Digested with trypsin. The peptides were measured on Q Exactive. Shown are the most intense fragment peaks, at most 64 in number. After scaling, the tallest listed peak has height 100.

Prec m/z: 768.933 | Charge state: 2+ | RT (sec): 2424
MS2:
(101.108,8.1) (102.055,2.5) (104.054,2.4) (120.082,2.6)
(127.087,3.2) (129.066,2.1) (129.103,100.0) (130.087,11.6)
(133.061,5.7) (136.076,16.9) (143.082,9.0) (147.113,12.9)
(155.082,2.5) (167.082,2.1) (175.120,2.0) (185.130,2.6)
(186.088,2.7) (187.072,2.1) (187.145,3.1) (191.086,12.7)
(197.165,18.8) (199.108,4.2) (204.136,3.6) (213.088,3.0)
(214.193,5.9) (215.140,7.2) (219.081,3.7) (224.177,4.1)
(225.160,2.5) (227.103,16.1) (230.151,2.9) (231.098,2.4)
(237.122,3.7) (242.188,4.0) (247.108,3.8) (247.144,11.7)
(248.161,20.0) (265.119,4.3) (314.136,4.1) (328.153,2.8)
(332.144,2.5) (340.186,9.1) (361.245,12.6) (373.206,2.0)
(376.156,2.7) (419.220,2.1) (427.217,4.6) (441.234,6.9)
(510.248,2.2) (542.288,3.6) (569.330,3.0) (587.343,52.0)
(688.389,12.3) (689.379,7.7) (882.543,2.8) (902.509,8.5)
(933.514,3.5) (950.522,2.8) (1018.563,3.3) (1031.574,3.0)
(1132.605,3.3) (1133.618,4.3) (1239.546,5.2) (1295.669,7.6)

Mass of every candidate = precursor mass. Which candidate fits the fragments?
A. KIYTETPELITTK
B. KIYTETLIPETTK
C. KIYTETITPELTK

C, sequence KIYTETITPELTK.

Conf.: secure, 99%
Annotated peaks: 147.11: y1, 248.16: y2, 361.25: y3, 587.34: y5, 688.39: y6, 902.51: y8, 1031.57: y9, 1132.61: y10, 1295.67: y11, 242.19: b2, 950.52: b8, 129.10: y1-H2O, 130.09: y1-NH3, 230.15: y2-H2O, 569.33: y5-H2O, 224.18: b2-H2O, 225.16: b2-NH3, 101.11: a1, 214.19: a2, 314.14: internal TET-H2O, 328.15: internal TPE, 332.14: internal TET, 340.19: internal PEL, 441.23: internal ITPE, 102.06: immonium E, 136.08: immonium Y, 1133.62: y10 iso1